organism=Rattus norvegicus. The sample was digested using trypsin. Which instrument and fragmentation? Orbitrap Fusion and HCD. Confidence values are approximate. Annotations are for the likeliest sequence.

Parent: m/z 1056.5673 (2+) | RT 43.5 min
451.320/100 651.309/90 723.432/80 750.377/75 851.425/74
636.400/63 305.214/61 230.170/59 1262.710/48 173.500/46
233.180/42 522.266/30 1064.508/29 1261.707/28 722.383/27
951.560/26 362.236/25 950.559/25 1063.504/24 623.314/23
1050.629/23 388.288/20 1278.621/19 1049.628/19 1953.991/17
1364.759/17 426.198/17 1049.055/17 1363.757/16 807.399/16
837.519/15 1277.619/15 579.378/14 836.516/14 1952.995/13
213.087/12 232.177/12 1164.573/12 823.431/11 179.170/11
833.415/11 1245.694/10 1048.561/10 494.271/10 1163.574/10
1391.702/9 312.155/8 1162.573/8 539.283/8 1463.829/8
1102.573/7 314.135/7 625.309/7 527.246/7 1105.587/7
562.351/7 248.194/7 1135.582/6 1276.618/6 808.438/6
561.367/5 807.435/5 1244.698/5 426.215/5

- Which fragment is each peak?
  451.320: y1
651.309: b3
723.432: y4
750.377: b4
851.425: b5
636.400: y3
305.214: whole tag
522.266: b2
1064.508: b7 M+1
1261.707: y9
722.383: a4
951.560: y6 M+1
362.236: b1
950.559: y6
1063.504: b7
623.314: a3
1050.629: y7 M+1
1049.628: y7
426.198: int(PDVN)
579.378: y2
836.516: y5
213.087: int(PD)
1164.573: b8 M+2
823.431: a5
833.415: b5-H2O
494.271: a2
1163.574: b8 M+1
312.155: int(PDV)
1162.573: b8
539.283: int(PDVNI)
314.135: int(TPD)
562.351: y2-NH3
1276.618: b9
561.367: y2-H2O

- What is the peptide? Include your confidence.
  [TMTpro]-GC[Carbamidomethyl]EVTPDVNISGQK[TMTpro] (confident)

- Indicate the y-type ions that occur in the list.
  y1, y2, y3, y4, y5, y6, y7 and y9.

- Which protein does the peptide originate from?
  FERM domain containing kindlin 2 (Fermt2, A0A8I6G699), residues 672 to 685.

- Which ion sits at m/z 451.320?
  mz=451.320; ion=y1; description=the last residue (K), charge 1+